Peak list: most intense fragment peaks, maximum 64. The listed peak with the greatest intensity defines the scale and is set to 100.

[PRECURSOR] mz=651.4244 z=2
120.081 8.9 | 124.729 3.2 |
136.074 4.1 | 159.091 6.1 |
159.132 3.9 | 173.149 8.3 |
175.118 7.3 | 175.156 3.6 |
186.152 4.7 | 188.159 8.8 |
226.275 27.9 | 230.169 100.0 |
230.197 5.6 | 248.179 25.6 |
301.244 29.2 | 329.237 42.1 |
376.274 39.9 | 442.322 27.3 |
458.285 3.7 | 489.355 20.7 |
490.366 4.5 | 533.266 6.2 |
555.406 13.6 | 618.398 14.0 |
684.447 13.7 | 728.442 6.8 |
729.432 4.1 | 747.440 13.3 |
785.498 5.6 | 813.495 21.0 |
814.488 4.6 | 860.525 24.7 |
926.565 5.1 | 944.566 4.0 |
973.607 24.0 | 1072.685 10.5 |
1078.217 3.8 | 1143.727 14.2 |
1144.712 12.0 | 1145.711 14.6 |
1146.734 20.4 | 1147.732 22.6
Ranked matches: {"[TMT6plex]-VILEELK[TMT6plex]": "75%", "[TMT6plex]-VLLEELK[TMT6plex]": "25%"}
The I/L forms fit the peaks equally well.
Precursor neutral mass: 1300.834 Da
What each peak is (top candidate):
mz,ion
376.274,y1
489.355,y2
618.398,y3
747.440,y4
860.525,y5
973.607,y6
329.237,b1
442.322,b2
555.406,b3
684.447,b4
813.495,b5
926.565,b6
729.432,y4-H2O
301.244,a1
785.498,a5
230.169,intact tag

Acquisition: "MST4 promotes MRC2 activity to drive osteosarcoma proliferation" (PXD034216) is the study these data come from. Taxon: Homo sapiens. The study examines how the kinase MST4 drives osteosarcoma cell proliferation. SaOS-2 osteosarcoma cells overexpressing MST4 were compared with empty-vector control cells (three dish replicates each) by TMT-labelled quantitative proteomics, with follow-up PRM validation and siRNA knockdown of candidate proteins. Experimental condition: strain: SaOS-2; material: osteosarcoma cells; tmt mix: MST4 overexpression and empty vector control, three replicates each. Cleaved with trypsin. Instrument used: Orbitrap Fusion. Fragmentation used: HCD.